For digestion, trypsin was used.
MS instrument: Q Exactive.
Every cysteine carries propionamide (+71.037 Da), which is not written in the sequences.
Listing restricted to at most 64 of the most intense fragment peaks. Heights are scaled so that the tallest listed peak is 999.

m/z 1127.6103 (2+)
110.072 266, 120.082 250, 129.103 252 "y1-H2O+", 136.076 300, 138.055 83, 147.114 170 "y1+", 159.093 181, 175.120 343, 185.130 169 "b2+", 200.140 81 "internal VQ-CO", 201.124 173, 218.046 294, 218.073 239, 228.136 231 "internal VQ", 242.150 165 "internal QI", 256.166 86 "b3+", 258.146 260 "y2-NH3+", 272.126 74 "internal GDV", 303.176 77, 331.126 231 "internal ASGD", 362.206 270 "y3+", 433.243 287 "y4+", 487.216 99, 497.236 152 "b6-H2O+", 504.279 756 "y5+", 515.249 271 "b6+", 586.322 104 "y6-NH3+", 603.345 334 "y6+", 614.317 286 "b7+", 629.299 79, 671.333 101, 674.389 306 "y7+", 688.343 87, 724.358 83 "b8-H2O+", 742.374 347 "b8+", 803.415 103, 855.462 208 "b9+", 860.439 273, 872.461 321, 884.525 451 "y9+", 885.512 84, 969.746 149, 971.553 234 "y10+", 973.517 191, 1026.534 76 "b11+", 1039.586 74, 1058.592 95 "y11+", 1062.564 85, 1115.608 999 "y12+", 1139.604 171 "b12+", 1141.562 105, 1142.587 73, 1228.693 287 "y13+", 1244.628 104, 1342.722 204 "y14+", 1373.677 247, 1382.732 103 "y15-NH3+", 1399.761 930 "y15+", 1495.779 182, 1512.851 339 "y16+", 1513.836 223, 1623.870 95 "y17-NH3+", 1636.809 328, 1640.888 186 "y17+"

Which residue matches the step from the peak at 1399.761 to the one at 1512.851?
With a residue mass of 113.084, leucine or isoleucine (L/I) matches the gap of 113.090.

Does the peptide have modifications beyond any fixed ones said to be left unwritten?
No.

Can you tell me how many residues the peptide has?
The peptide is 24 residues long.

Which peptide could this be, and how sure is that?
ALASGDVQIGNIGSSPLAVAASQK (confidence 99%)

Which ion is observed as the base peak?
The ion y12+ gives the peak at m/z 1115.608; it corresponds to the last 12 residues (GSSPLAVAASQK), charge 1+.

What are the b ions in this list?
b2, b3, b6, b7, b8, b9, b11 and b12.

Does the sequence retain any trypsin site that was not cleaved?
No site was missed.